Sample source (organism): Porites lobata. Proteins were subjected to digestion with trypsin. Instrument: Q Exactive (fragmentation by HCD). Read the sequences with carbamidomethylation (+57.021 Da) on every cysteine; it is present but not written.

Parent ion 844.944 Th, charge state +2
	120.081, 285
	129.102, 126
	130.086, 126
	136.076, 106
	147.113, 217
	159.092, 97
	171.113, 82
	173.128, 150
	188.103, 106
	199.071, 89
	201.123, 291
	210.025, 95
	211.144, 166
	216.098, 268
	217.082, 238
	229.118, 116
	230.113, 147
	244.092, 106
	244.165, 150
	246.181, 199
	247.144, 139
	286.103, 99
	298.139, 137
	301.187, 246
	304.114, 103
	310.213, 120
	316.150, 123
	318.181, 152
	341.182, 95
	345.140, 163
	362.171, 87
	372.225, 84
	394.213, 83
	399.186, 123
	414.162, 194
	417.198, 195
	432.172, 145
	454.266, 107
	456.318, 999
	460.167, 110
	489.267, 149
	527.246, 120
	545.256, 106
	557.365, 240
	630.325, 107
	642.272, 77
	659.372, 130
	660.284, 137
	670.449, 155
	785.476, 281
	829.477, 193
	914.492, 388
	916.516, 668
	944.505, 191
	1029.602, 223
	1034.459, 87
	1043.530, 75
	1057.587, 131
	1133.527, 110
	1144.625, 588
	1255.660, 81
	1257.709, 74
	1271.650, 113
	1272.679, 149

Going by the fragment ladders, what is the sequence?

The precursor has m/z 844.944 and charge 2+, which gives a neutral mass of 1687.873 Da.

y series, read from the C-terminus, beginning at water plus a proton (19.018):
y1 147.113: +128.095 = K
y2 246.181: +99.068 = V
y4 456.318: +210.137 = a mass that would fit L/I + P
y5 557.365: +101.047 = T
y6 670.449: +113.084 = L/I
y7 785.476: +115.027 = D
y8 916.516: +131.040 = M
y9 1029.602: +113.086 = L/I
y10 1144.625: +115.023 = D
y11 1272.679: +128.054 = Q
Between the last y ion and the whole peptide (MH+): 416.20 = an unresolved gap

b series, N-terminal residue first, counted from a proton (1.007):
b2 201.123: +200.116 = a mass that would fit L/I + S, or T + V
b3 316.150: +115.027 = D
b4 417.198: +101.048 = T
b5 545.256: +128.058 = Q
b6 660.284: +115.028 = D

These singly charged ions give only part of the sequence: [gap 200.116]DTQDLMDLT[gap 210.137]VK. Each L may be isoleucine.

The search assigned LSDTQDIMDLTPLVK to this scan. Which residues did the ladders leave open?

Gap 200.116 -> LS (200.116)
Gap 210.137 -> PL (210.137)
The peptide's calculated mass is 1687.870 Da.

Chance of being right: 99%
Interpreted peaks:
147.113 y1
246.181 y2
456.318 y4
557.365 y5
670.449 y6
785.476 y7
916.516 y8
1029.602 y9
1144.625 y10
1272.679 y11
201.123 b2
316.150 b3
417.198 b4
545.256 b5
660.284 b6
129.102 y1-18
130.086 y1-17
1255.660 y11-17
298.139 b3-18
399.186 b4-18
527.246 b5-18
642.272 b6-18
173.128 a2
199.071 internal DT-18
211.144 internal PL
216.098 internal QD-28
217.082 internal DT
229.118 internal DI
230.113 internal TQ
244.092 internal QD
286.103 internal SDT-18
304.114 internal SDT
310.213 internal PLV
345.140 internal DTQ
432.172 internal SDTQ
460.167 internal DTQD